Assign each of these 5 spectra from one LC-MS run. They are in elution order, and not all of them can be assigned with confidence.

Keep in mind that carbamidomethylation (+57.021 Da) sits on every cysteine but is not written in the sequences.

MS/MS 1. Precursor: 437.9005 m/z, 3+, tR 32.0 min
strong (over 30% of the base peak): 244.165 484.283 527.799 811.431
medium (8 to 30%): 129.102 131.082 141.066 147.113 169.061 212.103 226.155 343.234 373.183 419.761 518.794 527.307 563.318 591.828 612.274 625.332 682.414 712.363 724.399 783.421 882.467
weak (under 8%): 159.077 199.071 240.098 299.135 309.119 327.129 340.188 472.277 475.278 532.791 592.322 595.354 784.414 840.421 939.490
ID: EGASERPLQ(deam)VPK 99%
Chemical formula: C56H94N16O20
Calculated mass: 1310.6830 Da
Precursor error: -2.6 ppm
Organism: Homo sapiens
Fragment annotation: 129.102 (y1-H2O), 147.113 (y1), 159.077 (a2), 169.061 (b2-H2O), 226.155 (y2-H2O), 240.098 (b3-H2O), 244.165 (y2), 327.129 (b4-H2O), 340.188 (internal PLQ(deam)), 343.234 (y3), 373.183 (internal SER), 419.761 (y7++), 472.277 (y4), 475.278 (y8-H2O++), 484.283 (y8++), 518.794 (y9-H2O++), 527.799 (y9++), 563.318 (y10++), 591.828 (y11++), 612.274 (b6-H2O), 682.414 (y6), 840.421 (b8)

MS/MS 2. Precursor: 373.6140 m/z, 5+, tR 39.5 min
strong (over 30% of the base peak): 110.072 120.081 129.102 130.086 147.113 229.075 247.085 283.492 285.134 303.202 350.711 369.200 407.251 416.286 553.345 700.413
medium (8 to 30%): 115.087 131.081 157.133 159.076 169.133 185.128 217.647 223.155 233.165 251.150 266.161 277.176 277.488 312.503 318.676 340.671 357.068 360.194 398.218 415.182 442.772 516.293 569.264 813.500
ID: KTSDHKPVSALFHIGVK 99%
Chemical formula: C85H138N24O23
Calculated mass: 1863.0367 Da
Precursor error: -1.6 ppm
Organism: Homo sapiens
Fragment annotation: 110.072 (immonium H), 120.081 (immonium F), 129.102 (y1-H2O), 130.086 (y1-NH3), 131.081 (internal SA-CO), 147.113 (y1), 157.133 (internal AL-CO), 159.076 (internal SA), 185.128 (internal AL), 223.155 (internal HI-CO), 251.150 (internal HI), 266.161 (internal HK), 277.176 (y5++), 285.134 (b5++), 303.202 (y3), 340.671 (b6-NH3++), 350.711 (y6++), 398.218 (internal LFH), 407.251 (y7++), 415.182 (b4-NH3), 416.286 (y4), 442.772 (y8++), 553.345 (y5), 569.264 (b5), 700.413 (y6), 813.500 (y7)

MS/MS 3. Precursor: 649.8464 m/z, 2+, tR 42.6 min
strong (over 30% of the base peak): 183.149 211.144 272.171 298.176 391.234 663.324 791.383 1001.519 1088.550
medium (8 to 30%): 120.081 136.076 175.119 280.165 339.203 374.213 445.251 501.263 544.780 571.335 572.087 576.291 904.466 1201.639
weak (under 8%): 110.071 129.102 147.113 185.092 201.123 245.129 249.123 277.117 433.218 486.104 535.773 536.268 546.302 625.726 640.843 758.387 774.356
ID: PLSPLQSMAAQR 99%
Chemical formula: C55H95N17O17S
Calculated mass: 1297.6813 Da
Precursor error: -2.3 ppm
Organism: Homo sapiens
Fragment annotation: 175.119 (y1), 183.149 (a2), 185.092 (internal SP), 201.123 (internal LS), 211.144 (b2), 280.165 (b3-H2O), 298.176 (b3), 339.203 (internal PLQ), 374.213 (y3), 445.251 (y4), 501.263 (y9++), 535.773 (y10-H2O++), 536.268 (y10-NH3++), 544.780 (y10++), 576.291 (y5), 640.843 (prec-H2O++), 663.324 (y6), 774.356 (y7-NH3), 791.383 (y7), 904.466 (y8), 1001.519 (y9), 1088.550 (y10), 1201.639 (y11)

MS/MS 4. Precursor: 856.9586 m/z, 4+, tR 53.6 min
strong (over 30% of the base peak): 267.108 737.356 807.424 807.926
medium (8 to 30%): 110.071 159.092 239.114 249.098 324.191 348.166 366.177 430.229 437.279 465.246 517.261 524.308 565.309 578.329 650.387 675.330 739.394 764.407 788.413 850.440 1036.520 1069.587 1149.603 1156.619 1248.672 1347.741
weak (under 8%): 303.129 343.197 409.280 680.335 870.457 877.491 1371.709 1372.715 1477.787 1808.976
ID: SFVVPNQTLPQLNIMKHEVVIWLGDLNYR as its M+1 isotope 40%; alternatively SFVVPNQTLPQLN(deam)IMKHEVVIWLGDLNYR 15%; alternatively SFVVPN(deam)QTLPQLNIMKHEVVIWLGDLNYR 15%; alternatively SFVVPNQ(deam)TLPQLNIMKHEVVIWLGDLNYR 10%
Fragment annotation, assuming the first: 110.071 (immonium H), 159.092 (immonium W), 343.197 (internal QTL), 348.166 (internal HEV-H2O), 366.177 (internal HEV), 465.246 (internal HEVV), 565.309 (y4), 680.335 (y5), 737.356 (y6), 807.424 (y13++), 807.926 (y13++ isotope), 850.440 (y7), 1036.520 (y8), 1149.603 (y9), 1248.672 (y10), 1347.741 (y11), 1477.787 (b26-H2O++)

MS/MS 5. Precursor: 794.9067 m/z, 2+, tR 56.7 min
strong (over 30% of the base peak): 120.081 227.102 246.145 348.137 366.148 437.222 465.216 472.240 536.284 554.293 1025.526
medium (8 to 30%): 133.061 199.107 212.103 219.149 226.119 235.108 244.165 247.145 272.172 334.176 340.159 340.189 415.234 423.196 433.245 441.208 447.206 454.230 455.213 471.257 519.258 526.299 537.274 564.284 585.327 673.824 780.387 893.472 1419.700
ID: MSFVVPNQTLPQ(deam)LN 98%
Chemical formula: C71H113N17O22S
Calculated mass: 1587.7967 Da
Precursor error: +1.4 ppm
Organism: Homo sapiens
Fragment annotation: 120.081 (immonium F), 133.061 (y1), 199.107 (internal PQ(deam)-CO), 212.103 (internal PN), 219.149 (internal FV-CO), 227.102 (internal PQ(deam)), 235.108 (internal SF), 246.145 (y2), 247.145 (internal FV), 334.176 (internal SFV), 340.159 (internal PNQ), 340.189 (internal LPQ(deam)), 348.137 (b3-H2O), 366.148 (b3), 433.245 (internal SFVV), 437.222 (a4), 441.208 (internal PNQT), 447.206 (b4-H2O), 454.230 (y4-H2O), 455.213 (y4-NH3), 465.216 (b4), 472.240 (y4), 554.293 (internal PNQTL), 564.284 (b5), 585.327 (y5), 1025.526 (y9)

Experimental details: The sample was taken from Homo sapiens. Fragmentation was done with HCD.